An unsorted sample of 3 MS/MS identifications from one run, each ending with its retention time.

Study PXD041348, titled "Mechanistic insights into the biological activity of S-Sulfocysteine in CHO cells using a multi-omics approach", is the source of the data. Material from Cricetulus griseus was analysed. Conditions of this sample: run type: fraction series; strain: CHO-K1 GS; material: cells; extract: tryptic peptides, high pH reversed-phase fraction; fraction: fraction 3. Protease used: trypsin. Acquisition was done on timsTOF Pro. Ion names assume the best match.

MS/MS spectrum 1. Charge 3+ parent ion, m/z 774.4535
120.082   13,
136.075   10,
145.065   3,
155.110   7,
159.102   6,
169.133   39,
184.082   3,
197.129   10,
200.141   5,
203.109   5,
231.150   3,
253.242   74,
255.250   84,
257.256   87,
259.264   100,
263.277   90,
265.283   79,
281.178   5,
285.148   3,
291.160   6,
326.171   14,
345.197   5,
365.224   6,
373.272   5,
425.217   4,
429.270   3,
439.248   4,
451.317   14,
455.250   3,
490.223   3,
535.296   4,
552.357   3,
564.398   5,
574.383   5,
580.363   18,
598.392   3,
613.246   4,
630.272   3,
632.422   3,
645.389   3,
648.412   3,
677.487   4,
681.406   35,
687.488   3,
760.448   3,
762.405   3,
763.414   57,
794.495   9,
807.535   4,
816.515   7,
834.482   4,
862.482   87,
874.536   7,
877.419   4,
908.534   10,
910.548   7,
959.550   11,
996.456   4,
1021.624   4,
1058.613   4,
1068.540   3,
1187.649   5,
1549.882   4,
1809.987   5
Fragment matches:
451.317  y_1 +K[TMTpro]
580.363  y_2 +E
681.406  y_3 +T
794.495  y_4 +I
908.534  y_5 +N
1021.624  y_6 +L
535.296  b_2 +[TMTpro]-TE
763.414  b_4 +ID
862.482  b_5 +V
959.550  b_6 +P
1058.613  b_7 +V
1187.649  b_8 +E
326.171  int PVE
Peptide: [TMTpro]-TEIDVPVEILNITEK[TMTpro] - 0.99
RT: 163.3 min

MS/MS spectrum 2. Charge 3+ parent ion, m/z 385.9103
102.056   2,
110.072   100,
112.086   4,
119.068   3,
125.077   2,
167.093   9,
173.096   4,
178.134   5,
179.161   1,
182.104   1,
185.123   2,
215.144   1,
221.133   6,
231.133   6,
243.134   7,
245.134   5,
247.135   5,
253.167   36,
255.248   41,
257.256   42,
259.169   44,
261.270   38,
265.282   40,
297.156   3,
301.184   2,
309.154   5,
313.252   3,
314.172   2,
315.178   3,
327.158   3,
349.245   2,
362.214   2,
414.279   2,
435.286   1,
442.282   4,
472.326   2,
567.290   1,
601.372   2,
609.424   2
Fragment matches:
472.326  y_4
601.372  y_5 +E
301.184  y_5²⁺
442.282  b_1 +[TMTpro]-H
414.279  a_1
314.172  int LEA
102.056  immonium E
110.072  immonium H
112.086  immonium R-NH3
Peptide: [TMTpro]-HLEAILR - 0.85; alternatively something else - 0.15
RT: 75.0 min

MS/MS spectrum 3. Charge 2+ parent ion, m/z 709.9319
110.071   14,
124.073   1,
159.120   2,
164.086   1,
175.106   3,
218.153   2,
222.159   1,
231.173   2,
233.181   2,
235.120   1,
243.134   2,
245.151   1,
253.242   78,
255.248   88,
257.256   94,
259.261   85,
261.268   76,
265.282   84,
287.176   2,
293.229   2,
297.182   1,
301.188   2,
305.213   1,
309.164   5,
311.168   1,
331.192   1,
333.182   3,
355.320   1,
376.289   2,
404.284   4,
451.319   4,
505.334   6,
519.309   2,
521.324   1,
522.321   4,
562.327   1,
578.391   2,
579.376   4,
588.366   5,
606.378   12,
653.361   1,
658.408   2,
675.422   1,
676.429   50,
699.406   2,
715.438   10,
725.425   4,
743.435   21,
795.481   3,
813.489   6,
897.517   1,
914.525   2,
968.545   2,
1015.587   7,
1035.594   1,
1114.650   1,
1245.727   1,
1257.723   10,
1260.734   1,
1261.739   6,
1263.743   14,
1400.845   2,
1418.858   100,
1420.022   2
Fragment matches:
451.319  y_1 +K[TMTpro]
579.376  y_3 +GA
676.429  y_4 +P
813.489  y_5 +H
914.525  y_6 +T
1015.587  y_7 +T
404.284  b_1 +[TMTpro]-V
505.334  b_2 +T
606.378  b_3 +T
743.435  b_4 +H
897.517  b_6 +PG
968.545  b_7 +A
588.366  b_3-H2O
725.425  b_4-H2O
376.289  a_1
578.391  a_3
715.438  a_4
1418.858  p
110.071  immonium H
305.213  cleaved tag
Peptide: [TMTpro]-VTTHPGAK[TMTpro] - 0.99
RT: 45.1 min